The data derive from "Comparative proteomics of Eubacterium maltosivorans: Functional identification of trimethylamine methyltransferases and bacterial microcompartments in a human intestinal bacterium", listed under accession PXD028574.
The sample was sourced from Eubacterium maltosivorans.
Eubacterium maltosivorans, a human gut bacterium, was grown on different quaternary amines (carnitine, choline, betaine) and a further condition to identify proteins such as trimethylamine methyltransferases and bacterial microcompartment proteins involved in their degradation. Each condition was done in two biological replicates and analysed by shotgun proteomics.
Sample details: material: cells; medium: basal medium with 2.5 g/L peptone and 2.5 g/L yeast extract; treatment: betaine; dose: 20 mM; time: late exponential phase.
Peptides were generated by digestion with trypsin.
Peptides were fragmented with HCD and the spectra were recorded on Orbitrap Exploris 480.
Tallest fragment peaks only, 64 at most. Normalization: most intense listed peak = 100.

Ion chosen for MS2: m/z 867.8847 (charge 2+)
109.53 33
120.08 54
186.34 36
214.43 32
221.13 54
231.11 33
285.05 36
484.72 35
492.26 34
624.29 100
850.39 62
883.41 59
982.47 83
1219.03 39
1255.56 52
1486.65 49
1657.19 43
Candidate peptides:
#1 FTSGSGSEVQMGYAEGK	fairly high
PTMs: none; Formula: C73H111N19O28S; Calculated mass: 1733.7567 Da; Precursor error: -1.0 ppm; Matched intensity: 58%; Backbone bonds with an ion: 5 of 16; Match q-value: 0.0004; Source protein: Propanediol dehydratase large subunit PduC (pduC, A0A4P9C890); Protein's organism: Eubacterium maltosivorans
Peaks accounted for: 624.29 (y6), 883.41 (y8), 982.47 (y9), 1255.56 (y12), 1486.65 (y15), 231.11 (b2-18), 221.13 (a2), 120.08 (Imm-F)